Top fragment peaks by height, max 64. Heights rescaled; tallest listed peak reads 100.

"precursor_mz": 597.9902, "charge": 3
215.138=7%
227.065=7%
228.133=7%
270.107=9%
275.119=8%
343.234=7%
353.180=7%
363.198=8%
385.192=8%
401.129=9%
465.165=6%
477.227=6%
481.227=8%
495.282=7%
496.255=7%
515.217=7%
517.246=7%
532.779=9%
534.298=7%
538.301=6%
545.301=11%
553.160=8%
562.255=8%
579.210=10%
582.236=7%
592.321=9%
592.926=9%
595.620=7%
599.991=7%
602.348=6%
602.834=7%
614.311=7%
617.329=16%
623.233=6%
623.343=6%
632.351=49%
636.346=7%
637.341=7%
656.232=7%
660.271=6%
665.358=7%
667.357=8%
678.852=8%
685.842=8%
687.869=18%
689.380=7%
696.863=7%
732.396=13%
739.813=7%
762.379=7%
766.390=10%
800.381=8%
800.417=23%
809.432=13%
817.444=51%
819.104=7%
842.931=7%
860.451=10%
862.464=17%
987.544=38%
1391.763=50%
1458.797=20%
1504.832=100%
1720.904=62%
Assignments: 1504.832: y12; 1720.904: y14; 817.444: y13(2+); 1391.763: y11; 632.351: y10(2+); 987.544: y8; 687.869: y11-17(2+); 617.329: y5; 545.301: y13(3+); 270.107: b3-18; 592.321: prec-17(3+); 636.346: b11-18(2+); 228.133: int IN; 623.343: y10-18(2+)
Ranking:
1. ASELQYLKEINDLQK (99%)
Calculated monoisotopic mass: 1790.9414 Da
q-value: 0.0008
Source protein: Outer membrane protein, cobalt-zinc-cadmium efflux system (SAMN05444388_10747, A0A1M5QJG1)
Position in protein: 176-190

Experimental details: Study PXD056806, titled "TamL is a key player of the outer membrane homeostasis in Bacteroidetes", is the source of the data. The sample material stems from Flavobacterium johnsoniae. Recorded for this sample: medium: CYE medium. The protease used was trypsin. Measurements were performed with timsTOF Pro as the instrument.